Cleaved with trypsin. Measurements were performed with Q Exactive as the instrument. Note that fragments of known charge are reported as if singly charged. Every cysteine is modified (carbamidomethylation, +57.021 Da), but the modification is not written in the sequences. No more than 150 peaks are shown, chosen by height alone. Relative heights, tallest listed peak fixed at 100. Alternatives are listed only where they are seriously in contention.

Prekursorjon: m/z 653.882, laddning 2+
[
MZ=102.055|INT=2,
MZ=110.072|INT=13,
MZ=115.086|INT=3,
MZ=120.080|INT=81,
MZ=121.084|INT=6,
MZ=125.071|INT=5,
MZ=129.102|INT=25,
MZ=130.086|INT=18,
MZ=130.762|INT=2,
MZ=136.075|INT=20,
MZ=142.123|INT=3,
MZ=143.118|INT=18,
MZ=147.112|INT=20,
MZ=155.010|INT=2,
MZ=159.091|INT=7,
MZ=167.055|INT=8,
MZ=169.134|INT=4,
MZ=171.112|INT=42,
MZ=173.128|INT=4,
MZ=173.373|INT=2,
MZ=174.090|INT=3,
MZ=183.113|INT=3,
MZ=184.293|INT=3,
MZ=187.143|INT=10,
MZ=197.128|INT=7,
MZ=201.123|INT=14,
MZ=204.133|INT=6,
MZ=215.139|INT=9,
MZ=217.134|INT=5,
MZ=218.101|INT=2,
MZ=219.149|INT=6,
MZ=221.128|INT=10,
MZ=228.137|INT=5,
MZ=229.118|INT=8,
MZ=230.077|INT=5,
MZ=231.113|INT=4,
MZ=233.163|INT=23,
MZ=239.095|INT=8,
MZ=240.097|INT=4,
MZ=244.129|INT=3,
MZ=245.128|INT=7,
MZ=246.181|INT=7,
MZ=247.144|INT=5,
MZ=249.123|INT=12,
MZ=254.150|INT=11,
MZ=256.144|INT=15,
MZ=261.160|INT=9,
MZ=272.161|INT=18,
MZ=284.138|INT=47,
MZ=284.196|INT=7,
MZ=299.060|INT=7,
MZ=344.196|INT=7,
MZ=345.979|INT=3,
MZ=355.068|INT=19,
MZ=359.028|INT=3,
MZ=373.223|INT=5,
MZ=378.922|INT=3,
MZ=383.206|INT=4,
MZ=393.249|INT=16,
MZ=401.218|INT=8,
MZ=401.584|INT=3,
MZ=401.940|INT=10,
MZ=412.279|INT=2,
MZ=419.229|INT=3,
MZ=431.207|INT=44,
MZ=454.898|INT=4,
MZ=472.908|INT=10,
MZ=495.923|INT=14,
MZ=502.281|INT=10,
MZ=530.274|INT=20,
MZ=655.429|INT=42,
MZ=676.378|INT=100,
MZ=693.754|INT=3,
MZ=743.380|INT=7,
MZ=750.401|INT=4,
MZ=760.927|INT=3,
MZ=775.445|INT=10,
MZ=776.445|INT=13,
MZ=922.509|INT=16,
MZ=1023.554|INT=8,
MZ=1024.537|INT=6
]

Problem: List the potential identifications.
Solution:
#1 IGITFVPWFVK - 0.99

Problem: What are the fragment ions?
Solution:
676.378	y5
120.080	imm F
431.207	int PWF
171.112	b2
129.102	y1-H2O
530.274	int FVPW
147.112	y1
130.086	y1-NH3
272.161	int GIT
143.118	a2
393.249	y3
922.509	y7
254.150	int GIT-H2O
775.445	y6
1023.554	y8
284.196	b3
246.181	y2
159.091	imm W
344.196	int FVP
121.084	imm F 13C
383.206	int VPW
419.229	int GITF

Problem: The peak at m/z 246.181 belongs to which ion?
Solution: m/z 246.181, ion y2, the last 2 residues (VK), charge 1+.

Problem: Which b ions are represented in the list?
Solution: b2 and b3.

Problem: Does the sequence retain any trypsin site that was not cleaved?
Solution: It has none.